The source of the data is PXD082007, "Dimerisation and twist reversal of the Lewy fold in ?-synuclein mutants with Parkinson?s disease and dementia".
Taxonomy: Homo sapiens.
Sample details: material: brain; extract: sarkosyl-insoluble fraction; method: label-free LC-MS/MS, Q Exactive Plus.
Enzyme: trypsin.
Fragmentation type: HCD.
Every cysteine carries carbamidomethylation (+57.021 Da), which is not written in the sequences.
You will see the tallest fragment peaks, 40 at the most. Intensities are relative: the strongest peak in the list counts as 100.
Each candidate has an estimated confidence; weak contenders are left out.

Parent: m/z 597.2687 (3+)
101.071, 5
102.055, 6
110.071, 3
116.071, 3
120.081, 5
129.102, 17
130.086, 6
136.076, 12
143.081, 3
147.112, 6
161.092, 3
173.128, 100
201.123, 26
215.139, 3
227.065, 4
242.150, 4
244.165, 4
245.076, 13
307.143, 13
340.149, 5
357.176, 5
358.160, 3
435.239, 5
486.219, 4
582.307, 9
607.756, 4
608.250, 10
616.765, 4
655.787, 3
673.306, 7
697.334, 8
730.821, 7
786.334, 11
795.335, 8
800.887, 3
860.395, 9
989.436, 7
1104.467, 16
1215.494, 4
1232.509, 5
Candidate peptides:
* SLEDLQDEYDFKCK	99%
Elemental formula: C77H116N18O29S
Theoretical neutral mass: 1788.7876 Da
Precursor error: -1.9 ppm
Share of listed intensity explained: 93%
Backbone bonds with an ion: 12 of 13
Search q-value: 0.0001
Protein: Signal transducer and activator of transcription 1-alpha/beta (STAT1, P42224)
Position in protein: 162-175
Order not shown by the fragments: S1-L2
Fragment assignments:
m/z 101.071: immonium Q
m/z 102.055: immonium E
m/z 120.081: immonium F
m/z 129.102: y1-18
m/z 130.086: y1-17
m/z 136.076: immonium Y
m/z 147.112: y1
m/z 173.128: a2
m/z 201.123: b2
m/z 227.065: internal ED-18
m/z 242.150: internal LQ
m/z 245.076: internal ED
m/z 307.143: y2
m/z 340.149: internal LED-18
m/z 357.176: internal DLQ
m/z 358.160: internal LED
m/z 435.239: y3
m/z 486.219: y7-18(2+)
m/z 582.307: y4
m/z 607.756: y9-18(2+)
m/z 608.250: y9-17(2+)
m/z 616.765: y9(2+)
m/z 673.306: y10(2+)
m/z 697.334: y5
m/z 730.821: y11(2+)
m/z 786.334: y12-18(2+)
m/z 795.335: y12(2+)
m/z 860.395: y6
m/z 989.436: y7
m/z 1104.467: y8
m/z 1215.494: y9-17
m/z 1232.509: y9